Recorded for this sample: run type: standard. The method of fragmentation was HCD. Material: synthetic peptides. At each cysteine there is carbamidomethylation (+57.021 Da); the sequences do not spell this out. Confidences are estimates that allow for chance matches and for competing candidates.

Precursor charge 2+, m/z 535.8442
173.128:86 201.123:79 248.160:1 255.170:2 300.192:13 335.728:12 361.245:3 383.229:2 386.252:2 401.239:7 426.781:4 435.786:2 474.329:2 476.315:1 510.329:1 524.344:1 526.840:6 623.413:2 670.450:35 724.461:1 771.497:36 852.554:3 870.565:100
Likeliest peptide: TVVTPVILTK
Est. probability: 99%
PTMs: none
Calculated monoisotopic mass: 1069.6747 Da
Cleavages seen: 6 of 9
Measured neutral mass: 1069.674 Da
Stretches of unproven order: T1-V2, P5-V6, T9-K10
Peak identities:
* 173.128 = a(2)
* 201.123 = b(2)
* 248.160 = y(2)
* 300.192 = b(3)
* 335.728 = y(6)^2
* 361.245 = y(3)
* 383.229 = b(4)-18
* 386.252 = y(7)^2
* 401.239 = b(4)
* 426.781 = y(8)-18^2
* 435.786 = y(8)^2
* 474.329 = y(4)
* 476.315 = y(9)-18^2
* 524.344 = internal-PVILT
* 526.840 = precursor-18^2
* 670.450 = y(6)
* 771.497 = y(7)
* 852.554 = y(8)-18
* 870.565 = y(8)